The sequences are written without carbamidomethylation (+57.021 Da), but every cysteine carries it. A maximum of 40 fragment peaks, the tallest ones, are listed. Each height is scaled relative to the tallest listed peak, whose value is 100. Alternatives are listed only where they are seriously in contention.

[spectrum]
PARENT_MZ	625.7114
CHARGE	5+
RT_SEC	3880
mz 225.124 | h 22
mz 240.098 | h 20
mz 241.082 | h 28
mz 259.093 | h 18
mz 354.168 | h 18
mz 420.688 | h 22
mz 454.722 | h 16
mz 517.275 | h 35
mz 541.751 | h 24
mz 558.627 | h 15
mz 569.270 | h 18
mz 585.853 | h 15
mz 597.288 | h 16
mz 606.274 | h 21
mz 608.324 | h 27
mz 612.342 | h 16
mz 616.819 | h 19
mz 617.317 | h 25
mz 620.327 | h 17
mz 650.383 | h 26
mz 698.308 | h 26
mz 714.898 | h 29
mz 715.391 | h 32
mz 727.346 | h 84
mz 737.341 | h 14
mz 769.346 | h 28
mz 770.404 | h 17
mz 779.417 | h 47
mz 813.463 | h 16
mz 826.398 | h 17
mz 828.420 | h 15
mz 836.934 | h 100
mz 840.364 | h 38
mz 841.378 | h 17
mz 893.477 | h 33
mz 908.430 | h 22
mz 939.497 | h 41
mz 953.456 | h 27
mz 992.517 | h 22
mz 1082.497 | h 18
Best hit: M[Oxidation]QAHIQDLEEQLDEEEGARQKLQLEK (90%)
Mods: oxidation on M1
Molecular formula: C130H214N38O49S
Share of listed intensity explained: 48%
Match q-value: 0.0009
Precursor neutral mass: 3123.521 Da
Marked peaks:
| m/z | ion |
|---|---|
| 241.082 | int. EE-H2O |
| 259.093 | int. EE |
| 354.168 | b6-H2O^2 |
| 420.688 | b7^2 |
| 541.751 | b9^2 |
| 585.853 | y10^2 |
| 597.288 | b5 |
| 606.274 | b10^2 |
| 650.383 | y11^2 |
| 714.898 | y12^2 |
| 770.404 | y13-H2O^2 |
| 779.417 | y13^2 |
| 828.420 | y14-NH3^2 |
| 836.934 | y14^2 |
| 840.364 | b7 |
| 893.477 | y15^2 |
| 953.456 | b8 |
| 1082.497 | b9 |

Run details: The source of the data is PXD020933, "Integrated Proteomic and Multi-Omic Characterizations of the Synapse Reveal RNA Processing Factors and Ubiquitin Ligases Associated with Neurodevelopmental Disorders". The study's record names Homo sapiens and Mus musculus. Experimental condition: material: cortex; genotype: wild type; treatment: immunoprecipitation with anti-CUL3; time: adult; extract: immunoprecipitate. For digestion, trypsin was used. Instrument: Q Exactive (fragmentation by HCD).